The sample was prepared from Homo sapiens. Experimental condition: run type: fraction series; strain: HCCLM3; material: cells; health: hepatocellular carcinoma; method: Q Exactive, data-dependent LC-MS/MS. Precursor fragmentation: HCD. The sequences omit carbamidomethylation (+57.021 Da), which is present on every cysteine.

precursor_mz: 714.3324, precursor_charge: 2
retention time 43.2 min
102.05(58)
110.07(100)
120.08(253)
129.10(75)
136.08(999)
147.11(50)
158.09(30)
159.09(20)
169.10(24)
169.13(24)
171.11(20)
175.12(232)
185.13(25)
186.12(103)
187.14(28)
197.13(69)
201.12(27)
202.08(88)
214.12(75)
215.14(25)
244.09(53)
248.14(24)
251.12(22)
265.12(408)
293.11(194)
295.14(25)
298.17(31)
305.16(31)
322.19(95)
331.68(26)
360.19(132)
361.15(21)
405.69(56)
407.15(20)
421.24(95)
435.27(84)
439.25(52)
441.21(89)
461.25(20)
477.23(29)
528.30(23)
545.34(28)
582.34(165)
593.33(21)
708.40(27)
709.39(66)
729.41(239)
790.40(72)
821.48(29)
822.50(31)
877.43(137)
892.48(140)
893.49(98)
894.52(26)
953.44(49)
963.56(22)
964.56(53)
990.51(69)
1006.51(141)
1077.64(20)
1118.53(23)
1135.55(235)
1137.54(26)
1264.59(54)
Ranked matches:
- YEENYFFIFR	0.99
Calculated monoisotopic mass: 1426.6558 Da
Error: -3.9 ppm
Explained intensity: 62%
Cleavages seen: 9 of 9
From protein: RNA polymerase II-associated factor 1 homolog (PAF1, Q8N7H5)
Position in protein: 307-316
Organism: Homo sapiens
Residues whose order the peaks leave open: none
Peaks accounted for: 136.08 -> immonium Y; 265.12 -> a2; 120.08 -> immonium F; 729.41 -> y5; 1135.55 -> y8; 175.12 -> y1; 293.11 -> b2; 582.34 -> y4; 1006.51 -> y7; 892.48 -> y6; 322.19 -> y2; 435.27 -> y3; 102.05 -> immonium E; 1264.59 -> y9; 244.09 -> int EN; 305.16 -> y2-NH3; 158.09 -> y1-NH3; 295.14 -> int FF; 1118.53 -> y8-NH3; 407.15 -> int ENY